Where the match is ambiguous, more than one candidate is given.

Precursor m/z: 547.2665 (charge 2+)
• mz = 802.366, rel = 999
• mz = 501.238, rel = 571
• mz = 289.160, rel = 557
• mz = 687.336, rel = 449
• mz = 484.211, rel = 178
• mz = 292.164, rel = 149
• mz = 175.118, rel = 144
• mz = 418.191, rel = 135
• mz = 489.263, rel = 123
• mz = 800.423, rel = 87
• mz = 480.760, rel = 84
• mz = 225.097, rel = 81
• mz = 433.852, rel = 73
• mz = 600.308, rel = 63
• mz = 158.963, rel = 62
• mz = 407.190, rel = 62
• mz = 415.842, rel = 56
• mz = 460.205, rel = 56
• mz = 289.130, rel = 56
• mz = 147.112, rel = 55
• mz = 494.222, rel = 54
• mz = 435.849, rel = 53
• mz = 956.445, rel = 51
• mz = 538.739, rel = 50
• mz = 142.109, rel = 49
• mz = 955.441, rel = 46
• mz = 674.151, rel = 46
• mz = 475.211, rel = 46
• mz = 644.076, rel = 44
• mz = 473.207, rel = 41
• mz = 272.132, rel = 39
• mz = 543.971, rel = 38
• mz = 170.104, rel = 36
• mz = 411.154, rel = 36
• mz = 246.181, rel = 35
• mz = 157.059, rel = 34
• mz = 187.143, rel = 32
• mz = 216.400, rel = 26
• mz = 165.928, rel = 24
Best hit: YKDSVPDNR 0.99
Explained intensity: 69%
Bond coverage: 6 of 8
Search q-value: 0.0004
Peaks accounted for: 175.118 = y(1); 272.132 = y(2)-NH3; 289.160 = y(2); 292.164 = b(2); 407.190 = b(3); 460.205 = b(8) 2+; 484.211 = y(4)-NH3; 494.222 = b(4); 501.238 = y(4); 600.308 = y(5); 687.336 = y(6); 802.366 = y(7)

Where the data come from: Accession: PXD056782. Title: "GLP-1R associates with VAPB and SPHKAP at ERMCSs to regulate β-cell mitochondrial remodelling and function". Biological source: Rattus norvegicus. The sample: material: beta cell line (insulinoma cells); extract: anti-FLAG co-immunoprecipitate, on-bead tryptic digest. Peptides were produced with trypsin as the protease. The mass spectrometer used was Q Exactive, with HCD as the fragmentation method.